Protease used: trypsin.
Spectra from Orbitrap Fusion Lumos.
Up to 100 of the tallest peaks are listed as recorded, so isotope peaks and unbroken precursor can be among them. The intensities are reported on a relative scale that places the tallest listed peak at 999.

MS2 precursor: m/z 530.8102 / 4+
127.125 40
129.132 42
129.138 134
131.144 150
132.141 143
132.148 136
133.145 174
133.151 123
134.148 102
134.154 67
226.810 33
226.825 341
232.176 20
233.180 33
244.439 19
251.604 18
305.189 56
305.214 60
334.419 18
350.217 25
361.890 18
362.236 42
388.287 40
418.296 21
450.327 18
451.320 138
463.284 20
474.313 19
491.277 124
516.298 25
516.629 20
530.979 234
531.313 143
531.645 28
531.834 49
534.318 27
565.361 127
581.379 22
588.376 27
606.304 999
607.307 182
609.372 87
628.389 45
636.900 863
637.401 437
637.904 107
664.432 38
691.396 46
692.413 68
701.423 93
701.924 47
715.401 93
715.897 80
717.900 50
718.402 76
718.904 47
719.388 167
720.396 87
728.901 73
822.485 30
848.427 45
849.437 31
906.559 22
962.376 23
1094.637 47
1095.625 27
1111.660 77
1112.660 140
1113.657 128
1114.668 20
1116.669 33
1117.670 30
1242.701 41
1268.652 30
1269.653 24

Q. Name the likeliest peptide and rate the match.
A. (+304.21)-GEDIEPLRLEVNK(+304.21)
Est. probability: 99%

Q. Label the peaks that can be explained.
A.
reporter 127.125
reporter 129.132
reporter 129.138
reporter 131.144
reporter 132.141
reporter 132.148
reporter 133.145
reporter 133.151
reporter 134.148
reporter 134.154
cleaved tag 305.214
b1 362.236
y1 451.320
a2 463.284
b2 491.277
y2 565.361
y7^2 588.376
b3 606.304
b3 isotope 607.307
internal-PLRLE 609.372
y8-NH3^2 628.389
y8^2 636.900
y8^2 isotope 637.401
y8^2 2nd isotope 637.904
y3 664.432
a4 691.396
y9-H2O^2 692.413
y9^2 701.423
y9^2 isotope 701.924
b4 719.388
b4 isotope 720.396
b10^2 728.901
b5 848.427
b5 isotope 849.437
y5 906.559